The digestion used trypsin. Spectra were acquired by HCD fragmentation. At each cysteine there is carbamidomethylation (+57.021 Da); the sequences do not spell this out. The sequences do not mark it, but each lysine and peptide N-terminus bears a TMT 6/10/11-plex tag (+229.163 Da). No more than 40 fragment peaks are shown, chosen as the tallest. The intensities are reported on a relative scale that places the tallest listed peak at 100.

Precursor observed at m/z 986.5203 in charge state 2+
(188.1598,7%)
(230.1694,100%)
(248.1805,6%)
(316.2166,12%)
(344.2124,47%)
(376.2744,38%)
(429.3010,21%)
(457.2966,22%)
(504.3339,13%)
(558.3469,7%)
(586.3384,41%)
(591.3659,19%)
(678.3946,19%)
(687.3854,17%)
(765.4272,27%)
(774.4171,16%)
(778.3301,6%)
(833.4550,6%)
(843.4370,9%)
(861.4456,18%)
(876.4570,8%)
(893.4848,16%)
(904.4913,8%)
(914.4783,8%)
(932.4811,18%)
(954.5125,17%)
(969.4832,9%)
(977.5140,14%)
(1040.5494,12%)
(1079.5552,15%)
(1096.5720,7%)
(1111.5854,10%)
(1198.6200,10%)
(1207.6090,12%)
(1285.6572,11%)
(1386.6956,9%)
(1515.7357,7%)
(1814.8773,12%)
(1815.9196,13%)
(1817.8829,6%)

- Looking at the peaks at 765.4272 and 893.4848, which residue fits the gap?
  The gap amounts to 128.0576; the matching residue is glutamine (Q) at residue mass 128.0586.

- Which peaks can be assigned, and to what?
  376.2744: y1, 504.3339: y2, 591.3659: y3, 678.3946: y4, 765.4272: y5, 893.4848: y6, 1040.5494: y7, 1111.5854: y8, 1198.6200: y9, 1285.6572: y10, 1386.6956: y11, 1515.7357: y12, 344.2124: b1, 457.2966: b2, 586.3384: b3, 687.3854: b4, 774.4171: b5, 861.4456: b6, 932.4811: b7, 1079.5552: b8, 1207.6090: b9, 876.4570: y6-NH3, 843.4370: b6-H2O, 914.4783: b7-H2O, 316.2166: a1, 429.3010: a2, 558.3469: a3, 833.4550: a6, 904.4913: a7, 977.5140: prec-H2O++, 230.1694: intact tag

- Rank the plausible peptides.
  NLETSSAFQSSSQK (confidence 99%)

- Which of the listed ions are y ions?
  y1, y2, y3, y4, y5, y6, y7, y8, y9, y10, y11 and y12.

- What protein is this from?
  Zinc finger protein 281 (ZNF281, Q9Y2X9, Homo sapiens), residues 774 to 787; the same sequence is also encoded elsewhere (other genes: 1).

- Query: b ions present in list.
  b1, b2, b3, b4, b5, b6, b7, b8 and b9.

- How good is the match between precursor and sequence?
  Theoretical m/z 986.5230; mass error -2.8 ppm.